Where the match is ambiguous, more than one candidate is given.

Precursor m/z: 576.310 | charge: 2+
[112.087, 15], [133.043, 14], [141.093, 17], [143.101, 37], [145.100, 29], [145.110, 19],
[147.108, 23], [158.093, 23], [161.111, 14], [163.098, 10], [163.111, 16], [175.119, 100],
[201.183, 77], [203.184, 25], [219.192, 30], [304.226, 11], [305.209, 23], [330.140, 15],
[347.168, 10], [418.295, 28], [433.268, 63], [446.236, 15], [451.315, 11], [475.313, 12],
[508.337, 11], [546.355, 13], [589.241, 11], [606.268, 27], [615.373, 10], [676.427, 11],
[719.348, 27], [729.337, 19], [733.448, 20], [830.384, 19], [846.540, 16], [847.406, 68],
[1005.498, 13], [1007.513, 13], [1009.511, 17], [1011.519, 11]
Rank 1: (+304.21)-QIC(+57.02)VGDR (confidence 0.98)
Molecular formula: C40[13C]7H82N15[15N]O15S
Calculated mass: 1150.6071 Da
Share of listed intensity explained: 35%
Bonds covered: 5 of 6
Protein match: Cathepsin G (CTSG, P08311)
Position in protein: 184-190
Protein's organism: Homo sapiens
Order not fixed by the main ion series: G5-D6
Annotated peaks: {"y1": 175.12, "b1": 433.27, "y5": 606.27, "y6": 719.35, "y1-NH3": 158.09, "y4": 446.24, "immonium R-NH3": 112.09, "y3-NH3": 330.14, "immonium C(cam)": 133.04, "b2": 546.36, "y5-NH3": 589.24, "y3": 347.17}

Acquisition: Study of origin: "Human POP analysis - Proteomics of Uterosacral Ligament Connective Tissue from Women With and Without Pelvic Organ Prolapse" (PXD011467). Organism of origin: Homo sapiens. Recorded for this sample: material: uterosacral ligament connective tissue. Peptides were produced with trypsin as the protease. Tandem mass spectra were obtained on Q Exactive.